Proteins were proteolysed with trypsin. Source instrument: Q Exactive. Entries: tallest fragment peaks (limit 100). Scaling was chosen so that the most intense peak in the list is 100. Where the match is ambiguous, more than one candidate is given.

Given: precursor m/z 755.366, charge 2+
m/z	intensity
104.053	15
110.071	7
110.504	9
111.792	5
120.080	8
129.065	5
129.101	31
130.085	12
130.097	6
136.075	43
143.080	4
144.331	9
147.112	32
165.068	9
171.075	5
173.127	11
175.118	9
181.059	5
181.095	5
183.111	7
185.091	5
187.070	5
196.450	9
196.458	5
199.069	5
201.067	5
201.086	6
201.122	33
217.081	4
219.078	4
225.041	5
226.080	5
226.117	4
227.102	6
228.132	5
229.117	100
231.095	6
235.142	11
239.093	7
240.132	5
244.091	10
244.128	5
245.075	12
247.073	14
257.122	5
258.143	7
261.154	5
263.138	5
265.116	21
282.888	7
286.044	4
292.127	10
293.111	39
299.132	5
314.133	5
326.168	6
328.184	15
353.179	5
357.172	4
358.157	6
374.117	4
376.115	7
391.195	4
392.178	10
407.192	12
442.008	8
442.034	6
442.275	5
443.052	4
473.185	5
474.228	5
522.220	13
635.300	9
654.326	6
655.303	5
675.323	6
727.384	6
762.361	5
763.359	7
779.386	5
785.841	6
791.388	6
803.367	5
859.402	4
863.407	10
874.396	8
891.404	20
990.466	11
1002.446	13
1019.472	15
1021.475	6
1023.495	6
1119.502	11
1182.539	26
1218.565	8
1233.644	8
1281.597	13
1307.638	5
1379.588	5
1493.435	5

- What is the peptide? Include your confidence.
  VEVYQQQIDMEK 99%

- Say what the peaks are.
  104.053: M immonium, 129.101: y1-H2O, 130.085: y1-NH3, 136.075: Y immonium, 147.112: y1, 201.122: a2, 229.117: b2, 258.143: y2-H2O, 328.184: b3, 357.172: internal QID, 391.195: internal VYQ, 392.178: internal EVY, 407.192: y3, 522.220: y4, 635.300: y5, 763.359: y6, 874.396: y7-NH3, 1002.446: y8-NH3, 1019.472: y8, 1182.539: y9, 1281.597: y10
Likely interfering peptide: MDENSAMDEEVIK [z=2] - 247.073: b2, 376.115: b3, 863.407: y7, 1021.475: y9, 1379.588: y12